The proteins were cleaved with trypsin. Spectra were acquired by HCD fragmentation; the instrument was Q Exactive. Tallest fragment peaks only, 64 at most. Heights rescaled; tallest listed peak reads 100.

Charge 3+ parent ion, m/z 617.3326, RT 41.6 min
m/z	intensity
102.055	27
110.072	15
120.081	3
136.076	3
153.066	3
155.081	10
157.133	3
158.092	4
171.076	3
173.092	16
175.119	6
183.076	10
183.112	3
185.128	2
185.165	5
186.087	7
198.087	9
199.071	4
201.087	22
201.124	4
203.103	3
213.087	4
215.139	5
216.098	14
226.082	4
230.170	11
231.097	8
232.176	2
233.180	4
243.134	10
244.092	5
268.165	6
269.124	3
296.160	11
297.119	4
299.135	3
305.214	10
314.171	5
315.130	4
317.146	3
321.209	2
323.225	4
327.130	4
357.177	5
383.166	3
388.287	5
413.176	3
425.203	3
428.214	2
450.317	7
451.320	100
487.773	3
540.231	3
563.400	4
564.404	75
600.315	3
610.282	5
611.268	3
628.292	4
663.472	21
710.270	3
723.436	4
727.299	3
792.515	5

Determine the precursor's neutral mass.
Subtract 1.00728 from the m/z and multiply the result by 3: 1848.976 Da.

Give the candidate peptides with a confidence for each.
EALENANTNTEVLK[TMTpro]
Match confidence: almost certain

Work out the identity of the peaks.
102.055 -> a1, 157.133 -> int AL-CO, 158.092 -> int NA-CO, 173.092 -> a2, 183.076 -> b2-H2O, 185.128 -> int AL, 186.087 -> int NA, 198.087 -> int NT-H2O, 201.087 -> b2, 203.103 -> int TE-CO, 213.087 -> int TE-H2O, 215.139 -> int LE-CO, 216.098 -> int NT, 226.082 -> int EN-H2O, 231.097 -> int TE, 243.134 -> int LE, 244.092 -> int EN, 296.160 -> b3-H2O, 297.119 -> int ENA-H2O, 299.135 -> int TNT-H2O, 305.214 -> whole tag, 314.171 -> b3, 315.130 -> int ENA, 317.146 -> int TNT, 357.177 -> int LEN, 425.203 -> b4-H2O, 428.214 -> int ALEN, 451.320 -> y1, 540.231 -> b5-NH3, 564.404 -> y2, 610.282 -> b6-H2O, 611.268 -> b6-NH3, 628.292 -> b6, 663.472 -> y3, 792.515 -> y4

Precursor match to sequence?
Expected m/z 617.3324; deviation +0.3 ppm.

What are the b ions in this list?
b2, b3 and b6.

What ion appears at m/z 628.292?
m/z 628.292 corresponds to b6, i.e. the first 6 residues (EALENA), charge 1+.